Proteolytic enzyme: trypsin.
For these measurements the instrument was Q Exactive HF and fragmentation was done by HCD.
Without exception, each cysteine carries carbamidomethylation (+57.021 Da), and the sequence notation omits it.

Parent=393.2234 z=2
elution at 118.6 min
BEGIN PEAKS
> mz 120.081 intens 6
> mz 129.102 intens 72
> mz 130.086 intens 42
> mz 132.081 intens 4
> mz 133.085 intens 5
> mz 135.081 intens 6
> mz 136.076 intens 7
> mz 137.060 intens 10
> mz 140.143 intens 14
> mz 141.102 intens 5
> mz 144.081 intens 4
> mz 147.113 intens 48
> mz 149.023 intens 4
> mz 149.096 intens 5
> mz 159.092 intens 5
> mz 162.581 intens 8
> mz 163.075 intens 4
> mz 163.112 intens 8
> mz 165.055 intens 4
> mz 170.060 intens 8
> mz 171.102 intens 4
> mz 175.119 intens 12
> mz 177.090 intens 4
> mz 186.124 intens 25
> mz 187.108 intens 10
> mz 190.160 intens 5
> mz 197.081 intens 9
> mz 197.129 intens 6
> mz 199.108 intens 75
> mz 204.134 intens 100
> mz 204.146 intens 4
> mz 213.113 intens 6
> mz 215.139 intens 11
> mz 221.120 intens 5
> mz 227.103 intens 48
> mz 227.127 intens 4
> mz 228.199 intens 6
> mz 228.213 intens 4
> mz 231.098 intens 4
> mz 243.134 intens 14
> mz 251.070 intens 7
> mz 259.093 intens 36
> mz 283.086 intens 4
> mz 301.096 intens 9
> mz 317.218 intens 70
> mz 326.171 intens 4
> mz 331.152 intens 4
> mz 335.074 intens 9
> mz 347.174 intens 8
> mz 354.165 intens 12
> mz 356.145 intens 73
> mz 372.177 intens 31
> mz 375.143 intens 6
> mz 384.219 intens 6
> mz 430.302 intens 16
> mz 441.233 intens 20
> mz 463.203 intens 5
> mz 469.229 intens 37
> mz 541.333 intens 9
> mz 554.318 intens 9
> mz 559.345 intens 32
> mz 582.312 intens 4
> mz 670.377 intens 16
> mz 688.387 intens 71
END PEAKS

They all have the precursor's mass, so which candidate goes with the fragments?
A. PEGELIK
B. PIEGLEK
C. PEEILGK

(C)
Matched ions (b and y): 4 for A, 2 for B and 10 for C.

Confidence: very high, 99%
Ions assigned:
m/z 147.113: y1
m/z 204.134: y2
m/z 317.218: y3
m/z 430.302: y4
m/z 559.345: y5
m/z 688.387: y6
m/z 227.103: b2
m/z 356.145: b3
m/z 469.229: b4
m/z 582.312: b5
m/z 129.102: y1-H2O
m/z 130.086: y1-NH3
m/z 186.124: y2-H2O
m/z 187.108: y2-NH3
m/z 541.333: y5-H2O
m/z 670.377: y6-H2O
m/z 199.108: a2
m/z 441.233: a4
m/z 554.318: a5
m/z 384.219: p-H2O^2
m/z 215.139: int(EI-CO)
m/z 231.098: int(EE-CO)
m/z 243.134: int(EI)
m/z 259.093: int(EE)
m/z 354.165: int(EEI-H2O)
m/z 372.177: int(EEI)